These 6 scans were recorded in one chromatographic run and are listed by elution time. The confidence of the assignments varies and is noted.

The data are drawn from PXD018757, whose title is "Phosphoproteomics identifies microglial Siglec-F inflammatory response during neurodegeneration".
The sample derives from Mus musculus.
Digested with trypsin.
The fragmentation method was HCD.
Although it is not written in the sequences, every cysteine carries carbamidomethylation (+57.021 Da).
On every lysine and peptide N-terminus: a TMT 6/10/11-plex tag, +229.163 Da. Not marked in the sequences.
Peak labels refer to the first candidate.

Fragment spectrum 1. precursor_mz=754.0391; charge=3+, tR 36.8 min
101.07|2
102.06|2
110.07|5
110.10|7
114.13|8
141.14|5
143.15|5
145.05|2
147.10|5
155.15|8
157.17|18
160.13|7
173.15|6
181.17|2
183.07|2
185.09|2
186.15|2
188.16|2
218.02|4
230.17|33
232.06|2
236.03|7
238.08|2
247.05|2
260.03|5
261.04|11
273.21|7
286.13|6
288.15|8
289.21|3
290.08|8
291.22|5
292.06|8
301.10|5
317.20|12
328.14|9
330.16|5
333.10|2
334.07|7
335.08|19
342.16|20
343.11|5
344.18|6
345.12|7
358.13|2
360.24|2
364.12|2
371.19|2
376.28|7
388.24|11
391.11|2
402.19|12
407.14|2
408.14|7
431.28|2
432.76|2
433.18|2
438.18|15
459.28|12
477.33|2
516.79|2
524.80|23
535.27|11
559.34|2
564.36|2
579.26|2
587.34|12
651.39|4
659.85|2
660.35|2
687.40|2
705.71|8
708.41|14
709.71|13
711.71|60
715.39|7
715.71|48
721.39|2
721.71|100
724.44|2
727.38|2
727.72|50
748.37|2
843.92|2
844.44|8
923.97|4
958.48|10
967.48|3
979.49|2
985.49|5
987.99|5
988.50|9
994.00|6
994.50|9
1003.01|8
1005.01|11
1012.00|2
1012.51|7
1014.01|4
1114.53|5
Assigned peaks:
- y1, 376.28
- y2, 477.33
- y3, 564.36
- y4, 651.39
- y5, 708.41
- y6 2+, 432.76
- y8 2+, 524.80
- b1, 317.20
- b2, 388.24
- b3, 459.28
- b4, 587.34
- b5, 715.39
- b6, 844.44
- b7, 958.48
- y11-H3PO4 2+, 659.85
- b9-H3PO4, 1114.53
- a1, 289.21
- a2, 360.24
- a3, 431.28
- a4, 559.34
- a5, 687.40
- prec-NH3 3+, 748.37
- immonium Q, 101.07
- immonium E, 102.06
- cleaved tag, 230.17
Candidate peptides:
  SAAQQENSS(+79.97)PSRGSSTK	favoured, 65%
  SAAQQENS(+79.97)SPSRGSSTK	outside chance, 30%
Organism: Mus musculus

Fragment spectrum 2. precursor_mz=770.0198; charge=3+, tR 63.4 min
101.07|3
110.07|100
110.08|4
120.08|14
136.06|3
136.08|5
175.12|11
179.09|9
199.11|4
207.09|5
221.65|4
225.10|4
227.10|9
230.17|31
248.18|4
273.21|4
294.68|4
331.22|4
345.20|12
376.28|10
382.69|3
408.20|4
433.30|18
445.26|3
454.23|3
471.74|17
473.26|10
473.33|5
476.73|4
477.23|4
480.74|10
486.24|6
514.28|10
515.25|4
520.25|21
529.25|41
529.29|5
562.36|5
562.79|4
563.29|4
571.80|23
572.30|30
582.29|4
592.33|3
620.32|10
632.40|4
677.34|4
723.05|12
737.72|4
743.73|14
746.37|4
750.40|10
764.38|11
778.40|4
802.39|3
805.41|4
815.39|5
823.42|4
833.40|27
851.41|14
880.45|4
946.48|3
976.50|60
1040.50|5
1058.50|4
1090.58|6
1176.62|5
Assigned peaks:
- y1, 175.12
- y8, 1040.50
- b1, 345.20
- b2, 473.26
- b3, 620.32
- b4, 677.34
- b5, 764.38
- b6, 851.41
- y6-CH4SO, 750.40
- y8-CH4SO, 976.50
- b5-H2O, 746.37
- b6-H2O, 833.40
- b8-H3PO4 2+, 529.25
- a2, 445.26
- a3, 592.33
- a6, 823.42
- internal PEVQ, 454.23
- internal PEVQQ, 582.29
- immonium Q, 101.07
- immonium H, 110.07
- immonium F, 120.08
- cleaved tag, 230.17
Candidate peptides:
  DQFGSSHS(+79.97)LPEVQQHM(+15.99)R	probable, 95%
Mods: phosphorylation on S8 and oxidation on M16; Molecular formula: C91[13C]4H148N28[15N]O34PS; Explained intensity: 54%; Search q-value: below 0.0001; Organism: Mus musculus

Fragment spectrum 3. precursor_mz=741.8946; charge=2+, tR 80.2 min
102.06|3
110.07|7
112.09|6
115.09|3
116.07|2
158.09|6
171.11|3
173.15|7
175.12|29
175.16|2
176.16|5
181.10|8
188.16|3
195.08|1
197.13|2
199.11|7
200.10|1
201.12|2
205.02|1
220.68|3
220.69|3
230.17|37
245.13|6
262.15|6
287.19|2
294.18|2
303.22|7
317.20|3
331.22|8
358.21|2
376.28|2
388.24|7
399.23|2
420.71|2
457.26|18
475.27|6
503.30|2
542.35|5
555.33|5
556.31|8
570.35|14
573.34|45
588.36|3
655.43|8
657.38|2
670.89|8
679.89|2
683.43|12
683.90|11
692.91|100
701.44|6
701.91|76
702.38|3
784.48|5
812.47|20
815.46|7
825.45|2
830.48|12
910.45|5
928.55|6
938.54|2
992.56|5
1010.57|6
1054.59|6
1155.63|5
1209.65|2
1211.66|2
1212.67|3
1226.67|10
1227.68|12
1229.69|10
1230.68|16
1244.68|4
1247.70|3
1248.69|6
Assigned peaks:
- y1, 175.12
- y2, 262.15
- y5, 573.34
- y6, 702.38
- y7, 815.46
- y8, 928.55
- b1, 331.22
- b2, 388.24
- b6, 910.45
- y1-NH3, 158.09
- y2-NH3, 245.13
- y3-NH3, 358.21
- y5-H2O, 555.33
- y5-NH3, 556.31
- y10-H3PO4, 1054.59
- b3-H3PO4, 457.26
- b4-H3PO4, 570.35
- b5-H3PO4, 683.43
- b6-H3PO4, 812.47
- b8-H3PO4, 1010.57
- a1, 303.22
- prec-H3PO4 2+, 692.91
- internal PT-CO, 171.11
- internal PT-H2O, 181.10
- internal PT, 199.11
- internal IS, 201.12
- internal PTIS, 399.23
- immonium E, 102.06
- immonium R-NH3, 112.09
- cleaved tag, 230.17
Candidate peptides:
  TGS(+79.97)LIEPTISR	secure, 99%
Mods: phosphorylation on S3; Molecular formula: C58[13C]4H109N15[15N]O23P; Explained intensity: 59%; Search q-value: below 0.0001; Organism: Mus musculus

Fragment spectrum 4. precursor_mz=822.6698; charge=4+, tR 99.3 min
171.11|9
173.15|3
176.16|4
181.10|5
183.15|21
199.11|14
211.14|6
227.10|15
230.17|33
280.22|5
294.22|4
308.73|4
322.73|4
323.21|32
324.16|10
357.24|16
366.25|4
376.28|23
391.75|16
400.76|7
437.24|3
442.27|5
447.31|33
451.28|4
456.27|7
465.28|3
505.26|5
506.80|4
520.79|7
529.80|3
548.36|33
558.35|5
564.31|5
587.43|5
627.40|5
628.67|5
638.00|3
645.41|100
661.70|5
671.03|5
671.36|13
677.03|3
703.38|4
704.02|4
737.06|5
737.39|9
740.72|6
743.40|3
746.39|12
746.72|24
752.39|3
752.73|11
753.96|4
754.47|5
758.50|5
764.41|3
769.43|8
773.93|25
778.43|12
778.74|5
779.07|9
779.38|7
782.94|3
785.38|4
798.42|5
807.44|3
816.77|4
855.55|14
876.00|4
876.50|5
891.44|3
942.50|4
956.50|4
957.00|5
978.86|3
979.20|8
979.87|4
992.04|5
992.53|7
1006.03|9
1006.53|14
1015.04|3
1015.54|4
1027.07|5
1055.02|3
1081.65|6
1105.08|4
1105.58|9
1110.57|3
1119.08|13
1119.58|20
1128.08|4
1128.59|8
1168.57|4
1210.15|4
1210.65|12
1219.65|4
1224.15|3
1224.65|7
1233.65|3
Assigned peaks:
- y1, 376.28
- y2, 447.31
- y3, 548.36
- y4, 645.41
- y4 2+, 323.21
- y5, 758.50
- y6, 855.55
- y8, 1081.65
- y12 2+, 753.96
- y14 2+, 876.00
- b1, 587.43
- b1 2+, 294.22
- b2 2+, 322.73
- b3 2+, 366.25
- y4-H2O, 627.40
- b3-H2O 2+, 357.24
- b4-H3PO4 2+, 400.76
- b5-H3PO4 2+, 465.28
- b5-H2O 2+, 505.26
- b6-H3PO4 2+, 529.80
- b15-H3PO4 2+, 1055.02
- internal PEP, 324.16
- internal PEPL, 437.24
- cleaved tag, 230.17
- y12 2+ M+1, 754.47
- y14 2+ M+1, 876.50
Candidate peptides:
  KGSS(+79.97)EES(+79.97)VDEDRGLVPEPLPTAK	uncertain, 50%
  KGS(+79.97)SEES(+79.97)VDEDRGLVPEPLPTAK	uncertain, 45%
Organism: Mus musculus

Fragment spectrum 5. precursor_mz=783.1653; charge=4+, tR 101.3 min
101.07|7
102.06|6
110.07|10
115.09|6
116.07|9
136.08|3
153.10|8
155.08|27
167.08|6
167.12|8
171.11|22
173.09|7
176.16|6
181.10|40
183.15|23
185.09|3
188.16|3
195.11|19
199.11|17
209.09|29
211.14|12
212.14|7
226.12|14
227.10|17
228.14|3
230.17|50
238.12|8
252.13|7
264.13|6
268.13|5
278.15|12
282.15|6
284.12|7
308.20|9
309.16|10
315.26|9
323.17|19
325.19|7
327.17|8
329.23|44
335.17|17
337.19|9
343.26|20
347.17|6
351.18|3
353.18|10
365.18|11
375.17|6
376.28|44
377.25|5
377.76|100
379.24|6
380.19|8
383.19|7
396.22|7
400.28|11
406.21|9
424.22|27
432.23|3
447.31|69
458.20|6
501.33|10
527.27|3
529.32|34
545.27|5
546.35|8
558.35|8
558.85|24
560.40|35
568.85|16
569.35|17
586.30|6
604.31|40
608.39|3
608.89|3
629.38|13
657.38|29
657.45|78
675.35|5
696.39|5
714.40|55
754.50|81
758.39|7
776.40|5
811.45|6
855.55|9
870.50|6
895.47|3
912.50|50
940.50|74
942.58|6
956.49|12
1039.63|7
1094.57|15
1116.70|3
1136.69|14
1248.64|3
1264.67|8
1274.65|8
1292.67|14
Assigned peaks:
- y1, 376.28
- y2, 447.31
- y3, 560.40
- y4, 657.45
- y4 2+, 329.23
- y5, 754.50
- y5 2+, 377.76
- y6, 855.55
- y7, 942.58
- y8, 1039.63
- y9, 1136.69
- y9 2+, 568.85
- b1, 343.26
- b2, 400.28
- b3, 529.32
- b4, 657.38
- b5, 714.40
- b6, 811.45
- b7, 940.50
- b9, 1094.57
- b11, 1292.67
- y15-H3PO4 2+, 870.50
- b5-H2O, 696.39
- b11-H2O, 1274.65
- a1, 315.26
- a3, 501.33
- a4, 629.38
- a7, 912.50
- a11, 1264.67
- internal GP, 155.08
- internal PS-H2O, 167.08
- internal PP-CO, 167.12
- internal PT-CO, 171.11
- internal PT-H2O, 181.10
- internal PL-CO, 183.15
- internal PS, 185.09
- internal PP, 195.11
- internal PT, 199.11
- internal PE-H2O, 209.09
- internal PL, 211.14
- internal PQ, 226.12
- internal PE, 227.10
- internal PGP, 252.13
- internal PPS-H2O, 264.13
- internal PPS, 282.15
- internal GPE, 284.12
- internal PPL, 308.20
- internal PPQ, 323.17
- internal PGPT, 353.18
- internal PPLA, 379.24
- internal TPPS, 383.19
- internal TPPQ, 424.22
- immonium Q, 101.07
- immonium E, 102.06
- cleaved tag, 230.17
- y9 2+ M+1, 569.35
Candidate peptides:
  LGEQGPEPGPTPPQT(+79.97)PTPPSTPPLAK	favoured, 65%
  LGEQGPEPGPTPPQTPT(+79.97)PPSTPPLAK	outside chance, 30%
Organism: Mus musculus

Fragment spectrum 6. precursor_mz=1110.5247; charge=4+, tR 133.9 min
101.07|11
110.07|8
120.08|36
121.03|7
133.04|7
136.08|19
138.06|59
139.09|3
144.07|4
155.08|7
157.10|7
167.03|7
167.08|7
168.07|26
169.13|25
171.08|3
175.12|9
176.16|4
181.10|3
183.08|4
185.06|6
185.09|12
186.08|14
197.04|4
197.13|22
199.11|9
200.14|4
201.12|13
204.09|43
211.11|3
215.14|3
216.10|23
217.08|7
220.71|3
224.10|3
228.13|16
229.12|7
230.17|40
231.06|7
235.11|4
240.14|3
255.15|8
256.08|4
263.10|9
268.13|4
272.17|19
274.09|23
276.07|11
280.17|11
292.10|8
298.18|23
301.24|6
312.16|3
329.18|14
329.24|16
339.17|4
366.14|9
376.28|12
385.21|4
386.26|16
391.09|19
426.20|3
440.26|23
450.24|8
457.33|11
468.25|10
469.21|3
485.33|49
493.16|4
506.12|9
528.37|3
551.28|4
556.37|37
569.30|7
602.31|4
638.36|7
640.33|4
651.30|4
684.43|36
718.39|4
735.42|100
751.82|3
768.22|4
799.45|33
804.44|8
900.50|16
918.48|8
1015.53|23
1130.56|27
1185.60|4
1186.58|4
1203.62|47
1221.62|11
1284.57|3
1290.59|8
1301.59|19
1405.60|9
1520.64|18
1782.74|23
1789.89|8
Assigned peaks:
- y1, 175.12
- y2, 272.17
- y4, 440.26
- y6, 638.36
- y7, 735.42
- y12, 1301.59
- y12 2+, 651.30
- b1, 329.24
- b2, 386.26
- b3, 485.33
- b4, 556.37
- b5, 684.43
- b6, 799.45
- b7, 900.50
- b8, 1015.53
- b9, 1130.56
- b10, 1290.59
- b11, 1405.60
- b12, 1520.64
- b14, 1782.74
- y2-NH3, 255.15
- y7-NH3, 718.39
- y8-H3PO4, 804.44
- y9-H3PO4, 918.48
- y12-H3PO4, 1203.62
- y12-NH3, 1284.57
- y12-H3PO4 2+, 602.31
- a1, 301.24
- a3, 457.33
- a4, 528.37
- internal GV, 157.10
- internal PS-H2O, 167.08
- internal PV-CO, 169.13
- internal TP-H2O, 181.10
- internal PS, 185.09
- internal PV, 197.13
- internal TP, 199.11
- internal LN-CO, 200.14
- internal IS, 201.12
- internal LT, 215.14
- internal SQ, 216.10
- internal DT, 217.08
- internal LN, 228.13
- internal DI, 229.12
- internal DD, 231.06
- internal DF-CO, 235.11
- internal DF, 263.10
- internal DC, 276.07
- internal TPV-H2O, 280.17
- internal TPV, 298.18
- internal ISQ, 329.18
- internal PVTS, 385.21
- internal DDC, 391.09
- internal DDFD, 493.16
- internal DDCD, 506.12
- immonium Q, 101.07
- immonium F, 120.08
- immonium C(cam), 133.04
- cleaved tag, 230.17
Candidate peptides:
  VGVAQDTDDCDDFDISQLNLTPVTSTTPSTNS(+79.97)PPTPAPR	secure, 98%
Mods: phosphorylation on S32; Molecular formula: C181[13C]4H294N48[15N]O73PS; Explained intensity: 72%; Organism: Mus musculus